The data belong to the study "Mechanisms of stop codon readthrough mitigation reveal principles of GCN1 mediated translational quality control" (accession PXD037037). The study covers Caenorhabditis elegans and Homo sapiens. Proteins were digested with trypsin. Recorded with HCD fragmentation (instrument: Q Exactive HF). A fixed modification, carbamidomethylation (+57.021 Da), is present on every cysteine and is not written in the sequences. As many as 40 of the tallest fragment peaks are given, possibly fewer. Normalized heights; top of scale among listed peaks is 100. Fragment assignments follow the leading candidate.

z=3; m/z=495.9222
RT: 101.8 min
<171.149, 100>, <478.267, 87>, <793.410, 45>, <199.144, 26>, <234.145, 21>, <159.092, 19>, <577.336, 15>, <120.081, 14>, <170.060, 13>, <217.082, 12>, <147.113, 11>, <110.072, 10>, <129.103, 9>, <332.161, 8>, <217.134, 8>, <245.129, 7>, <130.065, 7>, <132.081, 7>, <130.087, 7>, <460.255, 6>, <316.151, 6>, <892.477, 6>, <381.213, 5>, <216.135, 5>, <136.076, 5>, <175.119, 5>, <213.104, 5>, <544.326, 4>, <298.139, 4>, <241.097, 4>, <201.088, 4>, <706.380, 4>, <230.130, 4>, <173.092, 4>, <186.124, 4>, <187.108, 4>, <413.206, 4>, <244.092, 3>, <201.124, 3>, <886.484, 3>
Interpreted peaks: 147.113 [y1] | 544.326 [y4] | 886.484 [y7] | 129.103 [y1-H2O] | 130.087 [y1-NH3] | 230.130 [a2] | 110.072 [imm(H)] | 120.081 [imm(F)] | 159.092 [imm(W)]
Potential peptides:
  WAENVENVHFLK [good]
Monoisotopic mass: 1484.7412 Da
Precursor error: +2.4 ppm
Matched intensity: 16%
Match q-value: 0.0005
Precursor neutral mass: 1484.745 Da